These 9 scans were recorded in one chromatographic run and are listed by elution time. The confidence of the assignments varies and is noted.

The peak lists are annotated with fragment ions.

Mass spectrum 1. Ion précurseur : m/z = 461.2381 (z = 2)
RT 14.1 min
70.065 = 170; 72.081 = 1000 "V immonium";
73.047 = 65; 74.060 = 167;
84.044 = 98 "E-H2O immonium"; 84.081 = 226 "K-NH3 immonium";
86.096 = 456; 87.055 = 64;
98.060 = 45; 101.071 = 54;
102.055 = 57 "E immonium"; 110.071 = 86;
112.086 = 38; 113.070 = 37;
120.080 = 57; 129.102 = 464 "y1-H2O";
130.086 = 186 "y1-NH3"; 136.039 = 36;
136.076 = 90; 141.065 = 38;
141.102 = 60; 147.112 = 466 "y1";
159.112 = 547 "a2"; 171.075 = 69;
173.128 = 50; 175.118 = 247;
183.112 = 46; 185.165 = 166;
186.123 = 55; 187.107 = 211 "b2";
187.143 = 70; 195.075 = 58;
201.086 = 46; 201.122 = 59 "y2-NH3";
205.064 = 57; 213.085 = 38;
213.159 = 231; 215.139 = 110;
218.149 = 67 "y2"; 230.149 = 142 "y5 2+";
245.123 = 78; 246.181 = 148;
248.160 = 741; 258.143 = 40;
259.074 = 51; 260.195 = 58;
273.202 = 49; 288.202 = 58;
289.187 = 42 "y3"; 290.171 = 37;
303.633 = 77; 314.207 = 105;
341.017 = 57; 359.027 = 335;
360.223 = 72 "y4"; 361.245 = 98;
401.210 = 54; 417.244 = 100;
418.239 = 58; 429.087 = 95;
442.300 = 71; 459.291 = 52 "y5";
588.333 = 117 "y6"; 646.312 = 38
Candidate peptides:
- VSM[Oxidation]EVAAAK (almost certain, 99%)
Mods: oxidation on M3 | Molecular formula: C38H68N10O14S

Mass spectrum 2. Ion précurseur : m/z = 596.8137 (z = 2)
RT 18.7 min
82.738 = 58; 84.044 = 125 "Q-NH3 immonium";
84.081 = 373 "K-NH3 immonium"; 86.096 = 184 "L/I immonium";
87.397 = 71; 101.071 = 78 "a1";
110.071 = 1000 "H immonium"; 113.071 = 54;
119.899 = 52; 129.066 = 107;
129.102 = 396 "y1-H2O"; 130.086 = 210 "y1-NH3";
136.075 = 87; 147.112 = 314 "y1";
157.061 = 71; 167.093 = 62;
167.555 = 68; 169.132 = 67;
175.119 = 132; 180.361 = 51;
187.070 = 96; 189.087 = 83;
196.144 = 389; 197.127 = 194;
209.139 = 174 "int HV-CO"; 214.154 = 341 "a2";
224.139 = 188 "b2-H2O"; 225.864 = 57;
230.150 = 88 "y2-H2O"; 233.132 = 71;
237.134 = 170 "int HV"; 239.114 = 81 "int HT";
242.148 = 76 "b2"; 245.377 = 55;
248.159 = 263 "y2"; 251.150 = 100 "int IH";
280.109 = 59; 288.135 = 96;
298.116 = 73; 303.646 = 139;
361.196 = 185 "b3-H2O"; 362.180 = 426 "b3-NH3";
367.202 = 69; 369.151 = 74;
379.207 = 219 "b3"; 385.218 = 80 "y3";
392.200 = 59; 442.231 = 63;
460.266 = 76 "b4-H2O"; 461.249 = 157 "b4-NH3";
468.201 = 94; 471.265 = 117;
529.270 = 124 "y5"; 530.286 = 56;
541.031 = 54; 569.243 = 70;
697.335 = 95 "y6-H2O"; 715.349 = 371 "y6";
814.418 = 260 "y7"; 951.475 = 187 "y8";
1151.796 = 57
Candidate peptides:
- QIHVWSGHTK (almost certain, 99%)
Mods: none | Molecular formula: C54H81N17O14

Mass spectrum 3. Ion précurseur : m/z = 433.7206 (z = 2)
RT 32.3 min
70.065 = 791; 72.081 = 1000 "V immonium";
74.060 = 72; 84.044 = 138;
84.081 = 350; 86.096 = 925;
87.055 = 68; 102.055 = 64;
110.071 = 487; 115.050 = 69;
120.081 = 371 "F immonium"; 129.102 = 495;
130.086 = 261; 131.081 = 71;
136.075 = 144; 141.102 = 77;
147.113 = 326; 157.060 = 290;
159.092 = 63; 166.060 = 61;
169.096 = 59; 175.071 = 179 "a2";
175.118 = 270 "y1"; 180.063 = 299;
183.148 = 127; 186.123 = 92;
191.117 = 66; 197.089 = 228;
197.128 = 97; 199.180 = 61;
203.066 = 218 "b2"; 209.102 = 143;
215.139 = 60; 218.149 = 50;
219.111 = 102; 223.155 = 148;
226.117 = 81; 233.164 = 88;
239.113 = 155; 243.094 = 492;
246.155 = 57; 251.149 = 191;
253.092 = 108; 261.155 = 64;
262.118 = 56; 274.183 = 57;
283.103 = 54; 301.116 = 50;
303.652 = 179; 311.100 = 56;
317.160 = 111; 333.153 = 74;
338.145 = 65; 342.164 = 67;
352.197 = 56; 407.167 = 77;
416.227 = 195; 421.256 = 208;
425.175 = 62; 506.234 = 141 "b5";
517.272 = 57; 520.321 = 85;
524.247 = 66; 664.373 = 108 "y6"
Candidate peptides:
- SDGVFVSR (more likely than not, 75%)

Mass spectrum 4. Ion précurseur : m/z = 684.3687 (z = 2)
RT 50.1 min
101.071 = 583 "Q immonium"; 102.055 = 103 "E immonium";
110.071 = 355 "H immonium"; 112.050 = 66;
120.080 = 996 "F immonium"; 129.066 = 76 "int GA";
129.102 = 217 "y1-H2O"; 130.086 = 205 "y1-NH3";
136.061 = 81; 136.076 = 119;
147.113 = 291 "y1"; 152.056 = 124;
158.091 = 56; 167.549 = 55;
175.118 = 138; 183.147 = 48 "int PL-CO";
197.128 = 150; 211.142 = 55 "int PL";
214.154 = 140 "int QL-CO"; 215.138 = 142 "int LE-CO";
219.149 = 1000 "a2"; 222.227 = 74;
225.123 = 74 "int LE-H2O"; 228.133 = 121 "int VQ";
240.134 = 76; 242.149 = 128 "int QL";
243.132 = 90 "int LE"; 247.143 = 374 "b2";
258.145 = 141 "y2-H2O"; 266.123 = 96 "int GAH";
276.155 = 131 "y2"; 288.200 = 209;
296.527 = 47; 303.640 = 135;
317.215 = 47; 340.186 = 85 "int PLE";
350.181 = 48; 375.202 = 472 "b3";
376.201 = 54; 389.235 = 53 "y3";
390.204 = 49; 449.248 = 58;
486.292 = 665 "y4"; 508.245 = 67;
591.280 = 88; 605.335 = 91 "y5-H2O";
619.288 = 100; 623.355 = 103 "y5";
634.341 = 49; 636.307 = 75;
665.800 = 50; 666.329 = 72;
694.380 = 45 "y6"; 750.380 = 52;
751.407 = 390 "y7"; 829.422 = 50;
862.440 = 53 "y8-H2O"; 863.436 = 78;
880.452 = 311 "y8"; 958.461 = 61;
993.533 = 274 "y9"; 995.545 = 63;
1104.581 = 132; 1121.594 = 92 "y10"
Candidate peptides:
- FVQLEGAHPLEK (almost certain, 99%)
Mods: none | Molecular formula: C63H98N16O18

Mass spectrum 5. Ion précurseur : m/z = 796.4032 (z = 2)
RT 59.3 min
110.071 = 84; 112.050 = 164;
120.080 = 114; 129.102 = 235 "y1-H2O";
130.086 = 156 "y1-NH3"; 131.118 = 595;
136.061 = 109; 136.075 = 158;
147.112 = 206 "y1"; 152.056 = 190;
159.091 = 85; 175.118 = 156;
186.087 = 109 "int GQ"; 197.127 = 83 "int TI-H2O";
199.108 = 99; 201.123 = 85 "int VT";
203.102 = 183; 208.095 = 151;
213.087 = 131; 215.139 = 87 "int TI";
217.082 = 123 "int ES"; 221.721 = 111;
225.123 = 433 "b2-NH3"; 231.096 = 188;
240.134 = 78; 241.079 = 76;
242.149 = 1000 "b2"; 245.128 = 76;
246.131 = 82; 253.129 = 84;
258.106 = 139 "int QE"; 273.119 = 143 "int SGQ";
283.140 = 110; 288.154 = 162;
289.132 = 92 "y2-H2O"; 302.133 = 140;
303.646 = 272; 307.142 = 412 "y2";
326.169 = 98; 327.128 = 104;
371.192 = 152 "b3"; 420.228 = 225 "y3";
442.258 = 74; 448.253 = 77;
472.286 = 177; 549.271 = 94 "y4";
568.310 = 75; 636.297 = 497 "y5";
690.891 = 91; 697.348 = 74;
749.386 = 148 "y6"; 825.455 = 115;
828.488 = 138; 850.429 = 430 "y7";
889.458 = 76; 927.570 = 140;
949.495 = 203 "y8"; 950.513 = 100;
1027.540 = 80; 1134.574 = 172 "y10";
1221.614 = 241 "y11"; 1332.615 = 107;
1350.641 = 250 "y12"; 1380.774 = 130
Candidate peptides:
- LQESGQVTISELC[Carbamidomethyl]K (almost certain, 99%)
Mods: carbamidomethylation on C13 | Molecular formula: C66H114N18O25S

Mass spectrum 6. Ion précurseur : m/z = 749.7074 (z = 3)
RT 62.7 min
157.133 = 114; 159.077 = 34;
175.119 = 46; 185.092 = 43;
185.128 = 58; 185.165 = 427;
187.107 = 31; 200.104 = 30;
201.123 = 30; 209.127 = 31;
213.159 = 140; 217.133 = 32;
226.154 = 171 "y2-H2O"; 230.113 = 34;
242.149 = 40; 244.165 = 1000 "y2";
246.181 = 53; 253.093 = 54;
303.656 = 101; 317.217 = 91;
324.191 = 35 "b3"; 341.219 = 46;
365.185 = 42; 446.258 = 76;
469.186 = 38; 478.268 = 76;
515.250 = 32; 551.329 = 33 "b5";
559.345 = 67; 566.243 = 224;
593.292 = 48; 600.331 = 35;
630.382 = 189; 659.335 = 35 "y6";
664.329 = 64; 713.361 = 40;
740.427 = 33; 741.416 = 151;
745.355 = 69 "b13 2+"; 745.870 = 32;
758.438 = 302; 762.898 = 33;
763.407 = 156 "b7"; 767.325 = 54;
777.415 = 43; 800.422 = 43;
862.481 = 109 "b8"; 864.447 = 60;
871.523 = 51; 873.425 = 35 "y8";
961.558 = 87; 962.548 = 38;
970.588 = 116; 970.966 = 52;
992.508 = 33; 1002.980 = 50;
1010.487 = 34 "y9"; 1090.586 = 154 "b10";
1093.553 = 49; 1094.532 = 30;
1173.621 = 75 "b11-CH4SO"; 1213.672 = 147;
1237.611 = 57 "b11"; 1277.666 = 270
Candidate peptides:
- [Gln->pyro-Glu]-QLVARPDVVEM[Oxidation]HDVTAQDPK (almost certain, 99%)
Mods: cyclisation to pyroglutamate on the N-terminus and oxidation on M11 | Molecular formula: C96H155N27O33S

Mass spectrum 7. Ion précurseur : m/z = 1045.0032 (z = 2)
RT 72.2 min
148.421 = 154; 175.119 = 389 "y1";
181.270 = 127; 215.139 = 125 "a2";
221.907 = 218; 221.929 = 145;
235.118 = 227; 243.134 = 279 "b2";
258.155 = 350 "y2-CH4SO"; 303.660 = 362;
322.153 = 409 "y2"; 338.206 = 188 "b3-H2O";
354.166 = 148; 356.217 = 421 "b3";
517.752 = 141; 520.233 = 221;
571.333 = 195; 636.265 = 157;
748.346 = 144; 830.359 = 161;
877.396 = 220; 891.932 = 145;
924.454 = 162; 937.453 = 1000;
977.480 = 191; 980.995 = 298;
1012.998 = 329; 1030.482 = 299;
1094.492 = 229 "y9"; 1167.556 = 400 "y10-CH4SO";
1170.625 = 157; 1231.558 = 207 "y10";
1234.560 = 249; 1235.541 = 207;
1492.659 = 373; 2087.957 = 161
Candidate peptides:
- EILLEM[Oxidation]IHSIQNSQDM[Oxidation]R (highly likely, 90%)
Mods: oxidation on M6 and oxidation on M16 | Molecular formula: C86H145N25O31S2

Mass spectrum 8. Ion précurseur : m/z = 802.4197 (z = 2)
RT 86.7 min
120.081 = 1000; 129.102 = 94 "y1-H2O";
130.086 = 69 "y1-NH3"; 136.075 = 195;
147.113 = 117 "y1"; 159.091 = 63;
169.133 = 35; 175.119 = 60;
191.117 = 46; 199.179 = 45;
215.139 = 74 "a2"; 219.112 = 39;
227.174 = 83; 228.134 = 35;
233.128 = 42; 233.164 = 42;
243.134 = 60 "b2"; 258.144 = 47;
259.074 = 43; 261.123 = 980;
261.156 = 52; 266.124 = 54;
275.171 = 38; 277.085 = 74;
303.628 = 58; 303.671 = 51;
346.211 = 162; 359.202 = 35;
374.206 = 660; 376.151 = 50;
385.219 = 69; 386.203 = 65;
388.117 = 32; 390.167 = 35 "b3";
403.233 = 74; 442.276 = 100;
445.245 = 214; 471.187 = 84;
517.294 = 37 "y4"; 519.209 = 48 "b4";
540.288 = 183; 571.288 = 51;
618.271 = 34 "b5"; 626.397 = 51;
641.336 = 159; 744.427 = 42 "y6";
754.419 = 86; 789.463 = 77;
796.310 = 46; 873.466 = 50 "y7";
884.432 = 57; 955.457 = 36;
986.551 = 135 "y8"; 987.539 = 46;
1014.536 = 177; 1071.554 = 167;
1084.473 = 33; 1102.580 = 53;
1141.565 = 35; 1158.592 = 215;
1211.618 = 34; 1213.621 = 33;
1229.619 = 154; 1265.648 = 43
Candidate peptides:
- LEM[Oxidation]EVLENLQELK (highly likely, 90%)
Mods: oxidation on M3 | Molecular formula: C69H118N16O25S

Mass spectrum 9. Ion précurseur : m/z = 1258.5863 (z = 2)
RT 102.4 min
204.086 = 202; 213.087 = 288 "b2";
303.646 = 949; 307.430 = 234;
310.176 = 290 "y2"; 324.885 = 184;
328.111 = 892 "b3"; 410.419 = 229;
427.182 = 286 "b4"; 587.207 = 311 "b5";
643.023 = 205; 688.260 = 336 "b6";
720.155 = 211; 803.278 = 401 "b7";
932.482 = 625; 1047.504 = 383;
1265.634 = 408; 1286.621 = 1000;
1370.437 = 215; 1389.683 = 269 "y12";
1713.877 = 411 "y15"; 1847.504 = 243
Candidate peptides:
- DPDVC[Carbamidomethyl]TDPVQLTTYAM[Oxidation]GVNIYK (highly likely, 90%)
Mods: carbamidomethylation on C5 and oxidation on M16 | Molecular formula: C109H170N26O38S2

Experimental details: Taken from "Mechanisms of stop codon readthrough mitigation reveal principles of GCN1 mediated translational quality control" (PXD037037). The study's record names Caenorhabditis elegans and Homo sapiens. Worm lysates were used for GFP-Trap or UV-crosslinked biotinylated-probe mRNA pull-down. Bound proteins were digested on-bead with the iST kit (trypsin) and measured label-free on a Q Exactive HF. Protein digestion was performed with trypsin. Fragmentation was carried out by HCD, with Q Exactive HF as the instrument.